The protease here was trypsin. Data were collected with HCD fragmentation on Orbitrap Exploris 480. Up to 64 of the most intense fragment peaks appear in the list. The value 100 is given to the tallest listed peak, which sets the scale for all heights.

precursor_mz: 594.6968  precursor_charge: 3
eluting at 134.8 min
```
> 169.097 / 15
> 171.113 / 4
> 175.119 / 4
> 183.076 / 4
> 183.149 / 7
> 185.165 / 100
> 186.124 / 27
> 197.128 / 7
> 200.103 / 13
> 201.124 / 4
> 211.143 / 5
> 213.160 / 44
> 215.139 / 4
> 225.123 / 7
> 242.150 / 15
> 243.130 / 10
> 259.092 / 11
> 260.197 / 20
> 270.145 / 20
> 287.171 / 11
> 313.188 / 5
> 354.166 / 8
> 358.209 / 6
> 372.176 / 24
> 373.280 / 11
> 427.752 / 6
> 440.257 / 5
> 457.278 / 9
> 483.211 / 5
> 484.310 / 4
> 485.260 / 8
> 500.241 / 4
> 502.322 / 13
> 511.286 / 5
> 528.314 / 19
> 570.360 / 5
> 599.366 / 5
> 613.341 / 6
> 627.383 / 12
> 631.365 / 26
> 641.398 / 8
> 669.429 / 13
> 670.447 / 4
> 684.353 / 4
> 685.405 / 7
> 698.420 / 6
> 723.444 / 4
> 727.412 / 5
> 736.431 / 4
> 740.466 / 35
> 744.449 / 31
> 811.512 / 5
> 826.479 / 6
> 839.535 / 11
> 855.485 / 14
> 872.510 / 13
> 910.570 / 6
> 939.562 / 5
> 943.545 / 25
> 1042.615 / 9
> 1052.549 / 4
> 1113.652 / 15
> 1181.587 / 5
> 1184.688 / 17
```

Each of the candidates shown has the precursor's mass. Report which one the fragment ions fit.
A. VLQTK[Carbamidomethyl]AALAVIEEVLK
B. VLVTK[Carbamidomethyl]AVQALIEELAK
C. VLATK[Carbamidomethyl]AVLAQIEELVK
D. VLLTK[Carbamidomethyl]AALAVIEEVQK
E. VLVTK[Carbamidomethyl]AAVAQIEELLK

VLVTK[Carbamidomethyl]AAVAQIEELLK, option E. Tally of matched b and y ions: 4 for A, 6 for B, 5 for C, 1 for D and 16 for E.

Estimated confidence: probable, 90%
Annotation: 260.197 = y2 +LK; 373.280 = y3 +L; 502.322 = y4 +E; 631.365 = y5 +E; 744.449 = y6 +I; 872.510 = y7 +Q; 943.545 = y8 +A; 1042.615 = y9 +V; 1113.652 = y10 +A; 1184.688 = y11 +A; 685.405 = y12²⁺ +K[Carbamidomethyl]; 213.160 = b2 +VL; 669.429 = b6; 740.466 = b7 +A; 839.535 = b8 +V; 910.570 = b9 +A; 484.310 = y4-H2O; 855.485 = y7-NH3; 427.752 = y7-H2O²⁺; 723.444 = b7-NH3; 185.165 = a2; 171.113 = internal AV; 200.103 = internal AQ; 201.124 = internal VT; 242.150 = internal QI; 259.092 = internal EE; 287.171 = internal TK[Carbamidomethyl]; 313.188 = internal AQI; 354.166 = internal IEE-H2O; 358.209 = internal TK[Carbamidomethyl]A; 372.176 = internal IEE; 457.278 = internal VTK[Carbamidomethyl]A; 485.260 = internal IEEL